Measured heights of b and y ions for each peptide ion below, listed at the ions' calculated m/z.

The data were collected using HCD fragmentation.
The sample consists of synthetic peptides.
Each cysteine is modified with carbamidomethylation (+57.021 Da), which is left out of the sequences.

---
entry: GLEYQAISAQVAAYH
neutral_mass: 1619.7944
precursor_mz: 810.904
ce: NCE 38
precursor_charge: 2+
masses: [156.077, 171.113, 300.155, 319.140, 390.177, 461.214, 463.219, 480.251, 560.283, 591.277, 662.314, 688.341, 759.378, 846.410, 959.495, 1030.532, 1158.590]
heights: [1000, 790, 398, 535, 334, 347, 43, 6, 145, 15, 31, 38, 55, 122, 58, 61, 9]
annotation: ["y(1)+", "b(2)+", "b(3)+", "y(2)+", "y(3)+", "y(4)+", "b(4)+", "y(9)++", "y(5)+", "b(5)+", "b(6)+", "y(6)+", "y(7)+", "y(8)+", "y(9)+", "y(10)+", "y(11)+"]

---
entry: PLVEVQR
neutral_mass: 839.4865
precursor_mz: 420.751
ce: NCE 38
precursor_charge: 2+
masses: [175.119, 211.144, 303.178, 310.213, 402.246, 439.255, 531.289, 630.357, 743.441]
heights: [320, 373, 63, 26, 289, 22, 397, 1000, 619]
annotation: ["y(1)+", "b(2)+", "y(2)+", "b(3)+", "y(3)+", "b(4)+", "y(4)+", "y(5)+", "y(6)+"]

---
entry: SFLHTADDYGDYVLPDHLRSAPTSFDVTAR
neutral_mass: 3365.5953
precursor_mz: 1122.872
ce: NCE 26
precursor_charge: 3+
masses: [175.119, 235.108, 446.272, 485.251, 586.298, 657.336, 772.362, 779.410, 836.924, 885.450, 887.389, 941.992, 991.526, 993.500, 1050.453, 1073.058, 1151.569, 1222.501, 1240.614, 1298.127, 1355.641, 1391.159, 1441.683, 1461.172, 1484.633, 1510.213, 1510.707, 1597.717]
heights: [78, 181, 300, 444, 395, 162, 192, 1000, 53, 584, 232, 217, 98, 87, 126, 489, 59, 157, 460, 266, 375, 632, 637, 120, 100, 116, 260, 143]
annotation: ["y(1)+", "b(2)+", "y(4)+", "b(4)+", "b(5)+", "b(6)+", "b(7)+", "y(14)++", "y(15)++", "y(16)++", "b(8)+", "y(17)++", "y(18)++", "y(9)+", "b(9)+", "y(19)++", "y(11)+", "b(11)+", "y(22)++", "y(23)++", "y(24)++", "y(25)++", "y(26)++", "b(26)++", "b(13)+", "y(27)++", "b(27)++", "b(14)+"]

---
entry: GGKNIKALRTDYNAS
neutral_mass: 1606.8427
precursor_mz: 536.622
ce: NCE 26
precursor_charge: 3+
masses: [106.050, 115.050, 177.087, 243.145, 291.130, 299.687, 335.206, 357.188, 391.748, 454.193, 469.798, 470.272, 520.322, 577.836, 598.367, 626.338, 659.367, 669.404, 683.360, 716.389, 747.407, 751.907, 782.488, 826.369, 939.453, 1010.490]
heights: [330, 3, 188, 15, 12, 19, 19, 16, 4, 4, 21, 53, 8, 95, 15, 5, 175, 5, 9, 1000, 3, 620, 3, 2, 3, 7]
annotation: ["y(1)+", "b(2)+", "y(2)+", "b(3)+", "y(3)+", "b(6)++", "b(7)++", "b(4)+", "b(8)++", "y(4)+", "b(9)++", "b(5)+", "b(10)++", "b(11)++", "b(6)+", "y(11)++", "b(12)++", "b(7)+", "y(12)++", "b(13)++", "y(13)++", "b(14)++", "b(8)+", "y(7)+", "y(8)+", "y(9)+"]